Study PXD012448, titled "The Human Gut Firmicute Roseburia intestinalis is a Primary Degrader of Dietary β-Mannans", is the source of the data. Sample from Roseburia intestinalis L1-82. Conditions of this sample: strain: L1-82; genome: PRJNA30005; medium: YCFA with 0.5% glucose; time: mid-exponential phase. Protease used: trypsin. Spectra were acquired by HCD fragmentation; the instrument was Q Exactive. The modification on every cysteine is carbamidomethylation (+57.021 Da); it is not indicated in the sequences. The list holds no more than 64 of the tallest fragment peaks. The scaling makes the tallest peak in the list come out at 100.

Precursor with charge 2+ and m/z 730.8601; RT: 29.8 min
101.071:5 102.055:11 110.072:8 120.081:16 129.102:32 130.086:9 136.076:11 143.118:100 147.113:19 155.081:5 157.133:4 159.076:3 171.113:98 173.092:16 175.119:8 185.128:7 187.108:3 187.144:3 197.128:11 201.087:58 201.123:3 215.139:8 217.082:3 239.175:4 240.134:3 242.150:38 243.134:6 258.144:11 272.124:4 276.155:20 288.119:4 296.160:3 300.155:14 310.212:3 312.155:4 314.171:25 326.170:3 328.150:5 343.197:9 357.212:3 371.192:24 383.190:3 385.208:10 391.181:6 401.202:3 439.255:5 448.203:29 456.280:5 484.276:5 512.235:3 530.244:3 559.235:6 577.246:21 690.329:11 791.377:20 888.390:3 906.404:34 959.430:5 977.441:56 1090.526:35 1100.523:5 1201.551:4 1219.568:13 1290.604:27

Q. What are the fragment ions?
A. y1 (147.113) | y2 (276.155) | y3 (391.181) | y4 (448.203) | y5 (577.246) | y6 (690.329) | y7 (791.377) | y8 (906.404) | y9 (977.441) | y10 (1090.526) | y11 (1219.568) | y12 (1290.604) | b2 (171.113) | b3 (242.150) | b4 (371.192) | b5 (484.276) | y1-H2O (129.102) | y1-NH3 (130.086) | y2-H2O (258.144) | y5-H2O (559.235) | y8-H2O (888.390) | y9-H2O (959.430) | y11-H2O (1201.551) | a2 (143.118) | a4 (343.197) | a5 (456.280) | int(LA-CO) (157.133) | int(AE-CO) (173.092) | int(LA) (185.128) | int(TL-CO) (187.144) | int(TL-H2O) (197.128) | int(AE) (201.087) | int(TL) (215.139) | int(DT) (217.082) | int(EL) (243.134) | int(ADT) (288.119) | int(AEL-H2O) (296.160) | int(VAE) (300.155) | int(AEL) (314.171) | int(AELA) (385.208) | int(LADT) (401.202) | E immonium (102.055)

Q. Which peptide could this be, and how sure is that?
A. {"AVAELADTLEGDEK": "99%"}

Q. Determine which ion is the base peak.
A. mz=143.118; ion=a2; description=the first 2 residues (AV), charge 1+, minus CO

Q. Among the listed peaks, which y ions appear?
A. y1, y2, y3, y4, y5, y6, y7, y8, y9, y10, y11 and y12.